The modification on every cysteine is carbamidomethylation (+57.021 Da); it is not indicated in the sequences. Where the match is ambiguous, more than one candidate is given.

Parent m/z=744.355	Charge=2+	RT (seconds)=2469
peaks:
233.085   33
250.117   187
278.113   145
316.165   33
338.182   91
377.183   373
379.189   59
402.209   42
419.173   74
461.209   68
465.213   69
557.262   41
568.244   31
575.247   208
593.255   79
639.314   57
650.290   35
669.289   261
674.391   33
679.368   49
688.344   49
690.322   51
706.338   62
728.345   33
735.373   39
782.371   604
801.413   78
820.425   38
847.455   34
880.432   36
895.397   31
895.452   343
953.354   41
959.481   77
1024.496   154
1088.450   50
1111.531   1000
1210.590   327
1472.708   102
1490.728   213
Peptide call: NYVSEILTDDYR
Estimated probability: 0.99
PTMs: none; Chemical formula: C65H98N16O24; Theoretical neutral mass: 1486.6940 Da; Share of listed intensity explained: 74%; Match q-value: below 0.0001; Organism: Flavobacterium johnsoniae; Precursor neutral mass: 1486.695 Da; Order not shown by the fragments: N1-Y2, Y11-R12
Marked peaks:
a2 250.117
b2 278.113
y2 338.182
b3 377.183
y4 568.244
b5-H2O 575.247
b5 593.255
y5 669.289
b6 706.338
y6 782.371
b7-H2O 801.413
y7 895.452
y8 1024.496
y9 1111.531
y10 1210.590

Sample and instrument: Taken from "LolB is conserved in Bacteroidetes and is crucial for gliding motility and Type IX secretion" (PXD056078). Sample organism: Flavobacterium johnsoniae. The protein sample was treated with trypsin for digestion. For these measurements the instrument was timsTOF Pro.